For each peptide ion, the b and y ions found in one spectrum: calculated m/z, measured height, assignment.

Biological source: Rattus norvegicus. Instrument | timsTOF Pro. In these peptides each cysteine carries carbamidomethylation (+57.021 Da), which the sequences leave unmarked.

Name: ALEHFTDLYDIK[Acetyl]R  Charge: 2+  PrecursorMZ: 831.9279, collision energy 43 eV
345.224 37 y2+
451.230 92 b4+
458.309 47 y3+
573.336 35 y4+
598.298 65 b5+
699.346 39 b6+
736.399 37 y5+
814.373 43 b7+
849.483 100 y6+
927.457 28 b8+
964.510 96 y7+
1065.557 25 y8+
1090.520 12 b9+
1205.547 26 b10+
1212.626 30 y9+
1349.685 13 y10+

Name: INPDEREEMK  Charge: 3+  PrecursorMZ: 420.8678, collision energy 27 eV
228.134 16 b2+
278.153 23 y2+
346.673 34 y5++
411.195 93 y6++
468.708 31 y7++
517.235 100 y8++
536.238 21 y4+
574.256 53 y9++
692.340 17 y5+
821.382 26 y6+
936.409 44 y7+
983.443 20 b8+
1033.462 9 y8+

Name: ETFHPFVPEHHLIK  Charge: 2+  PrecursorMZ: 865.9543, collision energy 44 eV
510.340 60 y4+
515.225 100 b4+
612.278 53 b5+
858.414 39 b7+
873.494 9 y7+
1216.684 25 y10+

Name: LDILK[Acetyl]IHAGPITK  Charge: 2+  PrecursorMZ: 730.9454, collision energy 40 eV
248.160 82 y2+
342.202 100 b3+
361.245 66 y3+
455.286 63 b4+
458.297 43 y4+
515.319 69 y5+
586.356 62 y6+
625.392 19 b5+
723.415 57 y7+
738.476 45 b6+
836.499 64 y8+
875.535 48 b7+
946.572 44 b8+
1003.594 31 b9+
1006.604 72 y9+
1119.688 41 y10+
1213.730 8 b11+
1232.772 11 y11+
1314.778 8 b12+
1347.799 29 y12+

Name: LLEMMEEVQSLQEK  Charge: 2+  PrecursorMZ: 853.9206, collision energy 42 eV
356.218 47 b3+
404.214 37 y3+
487.258 57 b4+
517.298 41 y4+
604.330 79 y5+
732.389 53 y6+
831.457 67 y7+
960.500 46 y8+
975.453 10 b8+
1089.542 43 y9+
1103.511 9 b9+
1220.583 100 y10+
1351.623 38 y11+
1480.666 27 y12+

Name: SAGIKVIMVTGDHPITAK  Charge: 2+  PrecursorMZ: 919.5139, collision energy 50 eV
329.182 79 b4+
529.334 82 y5+
556.345 89 b6+
666.393 88 y6+
669.429 43 b7+
800.470 100 b8+
838.442 67 y8+
899.538 42 b9+
939.489 79 y9+
1000.586 68 b10+
1038.558 49 y10+
1169.598 70 y11+
1172.634 16 b12+
1282.682 26 y12+
1381.751 29 y13+

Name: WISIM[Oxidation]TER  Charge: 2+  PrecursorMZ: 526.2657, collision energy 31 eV
300.171 74 b2+
405.209 92 y3+
552.245 31 y4+
647.322 40 b5+
665.329 71 y5+
752.361 100 y6+
865.445 67 y7+

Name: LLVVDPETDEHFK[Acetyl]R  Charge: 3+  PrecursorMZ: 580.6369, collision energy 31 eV
227.175 33 b2+
326.244 15 b3+
345.224 19 y2+
425.312 16 b4+
487.738 42 y7++
492.293 17 y3+
552.259 42 y8++
600.786 100 y9++
629.352 46 y4+
637.392 16 b6+
658.299 50 y10++
707.833 27 y11++
757.368 44 y12++
758.394 19 y5+
766.435 13 b7+
813.910 7 y13++
873.421 20 y6+
974.469 12 y7+
1103.512 3 y8+
1200.564 7 y9+
1315.591 14 y10+

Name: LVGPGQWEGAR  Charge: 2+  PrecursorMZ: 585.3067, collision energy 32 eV
270.181 19 b3+
303.178 32 y3+
432.220 37 y4+
552.314 22 b6+
618.299 31 y5+
738.393 13 b7+
746.358 20 y6+
803.379 32 y7+
867.436 17 b8+
900.432 29 y8+
957.454 100 y9+
995.495 15 b10+
1056.522 3 y10+

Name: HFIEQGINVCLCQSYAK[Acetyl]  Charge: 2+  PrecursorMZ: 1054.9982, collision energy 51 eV
260.160 72 y2+
285.135 42 b2+
423.224 74 y3+
510.256 55 y4+
527.261 46 b4+
638.314 49 y5+
655.320 15 b5+
798.345 47 y6+
825.425 36 b7+
911.429 46 y7+
939.468 34 b8+
1038.537 100 b9+
1071.460 15 y8+
1198.567 46 b10+
1284.571 34 y10+
1311.651 27 b11+
1471.682 30 b12+